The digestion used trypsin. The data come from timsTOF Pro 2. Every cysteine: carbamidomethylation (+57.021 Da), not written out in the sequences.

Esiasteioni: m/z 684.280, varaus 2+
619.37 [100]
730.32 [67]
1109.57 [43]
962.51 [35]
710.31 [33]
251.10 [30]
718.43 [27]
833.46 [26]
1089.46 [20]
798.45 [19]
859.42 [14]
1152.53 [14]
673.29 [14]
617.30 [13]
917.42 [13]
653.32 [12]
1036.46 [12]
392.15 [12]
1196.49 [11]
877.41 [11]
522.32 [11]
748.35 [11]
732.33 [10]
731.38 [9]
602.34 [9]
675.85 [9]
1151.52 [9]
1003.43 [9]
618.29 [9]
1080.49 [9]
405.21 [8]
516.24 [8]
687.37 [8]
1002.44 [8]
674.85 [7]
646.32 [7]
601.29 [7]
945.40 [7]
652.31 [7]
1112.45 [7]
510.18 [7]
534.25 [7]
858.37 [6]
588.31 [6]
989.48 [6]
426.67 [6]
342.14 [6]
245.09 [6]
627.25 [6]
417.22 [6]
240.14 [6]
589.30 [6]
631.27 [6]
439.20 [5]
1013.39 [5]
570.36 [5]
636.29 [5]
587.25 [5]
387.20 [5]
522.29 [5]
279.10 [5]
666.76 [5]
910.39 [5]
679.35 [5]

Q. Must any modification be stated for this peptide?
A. None.

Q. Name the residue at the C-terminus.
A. Y = tyrosine.

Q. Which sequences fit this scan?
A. DYSGSQGGYDRY
Assignment confidence: firm

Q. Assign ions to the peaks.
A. 730.32 = y6; 251.10 = a2; 1089.46 = y10; 673.29 = y5; 1002.44 = y9; 945.40 = y8; 510.18 = b5; 858.37 = y7; 279.10 = b2

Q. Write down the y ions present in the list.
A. y5, y6, y7, y8, y9 and y10.